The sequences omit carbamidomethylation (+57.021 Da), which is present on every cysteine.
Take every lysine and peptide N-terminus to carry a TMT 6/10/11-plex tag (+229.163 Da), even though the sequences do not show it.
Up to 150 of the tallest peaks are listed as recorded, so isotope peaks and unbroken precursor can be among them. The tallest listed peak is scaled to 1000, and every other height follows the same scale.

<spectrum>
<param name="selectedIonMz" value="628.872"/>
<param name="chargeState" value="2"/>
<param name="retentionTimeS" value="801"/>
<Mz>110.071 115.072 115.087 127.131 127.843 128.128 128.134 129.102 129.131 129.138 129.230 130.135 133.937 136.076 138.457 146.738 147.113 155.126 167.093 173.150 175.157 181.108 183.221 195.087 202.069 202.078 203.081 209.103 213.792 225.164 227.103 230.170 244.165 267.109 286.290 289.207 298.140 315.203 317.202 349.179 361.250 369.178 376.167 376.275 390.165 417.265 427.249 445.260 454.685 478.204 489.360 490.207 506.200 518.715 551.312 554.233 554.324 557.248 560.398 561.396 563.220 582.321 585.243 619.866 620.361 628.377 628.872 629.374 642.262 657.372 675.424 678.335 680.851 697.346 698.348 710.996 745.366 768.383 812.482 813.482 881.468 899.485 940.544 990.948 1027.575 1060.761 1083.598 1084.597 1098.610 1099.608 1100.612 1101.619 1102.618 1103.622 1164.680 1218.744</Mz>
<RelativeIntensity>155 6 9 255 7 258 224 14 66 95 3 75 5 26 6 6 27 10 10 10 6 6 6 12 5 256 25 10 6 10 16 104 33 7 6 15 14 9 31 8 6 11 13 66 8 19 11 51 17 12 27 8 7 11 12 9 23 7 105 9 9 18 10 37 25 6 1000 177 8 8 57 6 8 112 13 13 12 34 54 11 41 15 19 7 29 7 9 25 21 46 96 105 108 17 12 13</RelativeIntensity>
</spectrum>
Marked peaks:
376.28,y1 +K
489.36,y2 +L
560.40,y3 +A
675.42,y4 +D
812.48,y5 +H
940.54,y6 +Q
317.20,b1 +S
445.26,b2 +Q
582.32,b3 +H
697.35,b4 +D
349.18,b4^2
768.38,b5 +A
881.47,b6 +L
427.25,b2-18
289.21,a1
417.27,a2
554.32,a3
619.87,precursor-18^2
628.87,precursor^2
110.07,imm(H)
230.17,whole tag
127.13,reporter
128.13,reporter
128.13,reporter
129.13,reporter
129.14,reporter
130.14,reporter
561.40,y3 iso1
629.37,precursor^2 iso1
698.35,b4 iso1
813.48,y5 iso1
Possible sequences:
  SQHDALK (prob. 99%)
Molecular formula: C49[13C]8H95N13[15N]2O16; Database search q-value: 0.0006; Order not fixed by the main ion series: none

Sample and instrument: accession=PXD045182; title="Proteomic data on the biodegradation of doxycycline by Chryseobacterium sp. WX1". The origin of the sample is Chryseobacterium sp. P567. The sample: strain: WX1; material: cells; time: 24 h; medium: doxycycline degradation medium. Protease: trypsin. Acquired on Orbitrap Exploris 480 with HCD.